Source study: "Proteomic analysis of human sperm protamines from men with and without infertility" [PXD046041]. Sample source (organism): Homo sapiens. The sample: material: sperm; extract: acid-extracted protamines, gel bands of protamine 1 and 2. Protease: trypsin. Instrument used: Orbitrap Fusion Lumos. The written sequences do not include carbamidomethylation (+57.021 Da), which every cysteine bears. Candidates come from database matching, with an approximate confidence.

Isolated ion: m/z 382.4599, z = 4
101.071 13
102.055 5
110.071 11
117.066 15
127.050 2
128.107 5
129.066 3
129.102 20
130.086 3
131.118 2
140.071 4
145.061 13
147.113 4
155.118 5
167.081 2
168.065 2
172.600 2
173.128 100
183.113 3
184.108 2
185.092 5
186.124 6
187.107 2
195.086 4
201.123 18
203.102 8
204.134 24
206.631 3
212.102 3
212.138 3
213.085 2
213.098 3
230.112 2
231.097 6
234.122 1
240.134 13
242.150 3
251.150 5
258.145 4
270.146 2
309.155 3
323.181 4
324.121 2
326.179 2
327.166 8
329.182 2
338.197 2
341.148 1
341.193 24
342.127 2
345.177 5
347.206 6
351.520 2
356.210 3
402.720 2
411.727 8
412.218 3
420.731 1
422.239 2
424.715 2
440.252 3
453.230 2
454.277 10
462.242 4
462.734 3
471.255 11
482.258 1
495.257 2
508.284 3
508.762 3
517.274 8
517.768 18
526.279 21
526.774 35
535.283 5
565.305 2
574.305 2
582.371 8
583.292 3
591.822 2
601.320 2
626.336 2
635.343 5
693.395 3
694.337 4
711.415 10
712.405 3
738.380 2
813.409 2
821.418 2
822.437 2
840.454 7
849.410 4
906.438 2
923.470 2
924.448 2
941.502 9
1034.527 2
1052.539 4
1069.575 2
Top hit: GSISIQTEEKIHGK
ID confidence: very high, 99%
Explained intensity: 77% | Bond coverage: 12 of 13 | Source protein: Semenogelin-2 (SEMG2, Q02383) | Taxon: Homo sapiens | Order not shown by the fragments: G1-S2
Fragment annotation: 101.071 (immonium Q) | 102.055 (immonium E) | 110.071 (immonium H) | 117.066 (a2+) | 127.050 (b2-H2O+) | 129.102 (y1-H2O+) | 130.086 (y1-NH3+) | 145.061 (b2+) | 147.113 (y1+) | 173.128 (internal-SI-CO) | 183.113 (internal-SI-H2O) | 186.124 (y2-H2O+) | 187.107 (y2-NH3+) | 195.086 (internal-HG) | 201.123 (internal-SI) | 203.102 (internal-TE-CO) | 204.134 (y2+) | 212.102 (internal-QT-H2O) | 213.085 (internal-TE-H2O) | 230.112 (internal-QT) | 231.097 (internal-TE) | 240.134 (b3-H2O+) | 242.150 (internal-IQ) | 251.150 (internal-IH) | 258.145 (b3+) | 323.181 (y3-H2O+) | 327.166 (b4-H2O+) | 329.182 (internal-SIQ) | 341.193 (y3+) | 345.177 (b4+) | 347.206 (y6-H2O++) | 356.210 (y6++) | 411.727 (y7-H2O++) | 412.218 (y7-NH3++) | 420.731 (y7++) | 440.252 (b5-H2O+) | 454.277 (y4+) | 471.255 (y8++) | 508.284 (internal-EKIH) | 526.279 (y9-H2O++) | 526.774 (y9-NH3++) | 535.283 (y9++) | 582.371 (y5+) | 591.822 (y10++) | 626.336 (y11-H2O++) | 635.343 (y11++) | 711.415 (y6+) | 840.454 (y7+) | 941.502 (y8+) | 1052.539 (y9-NH3+)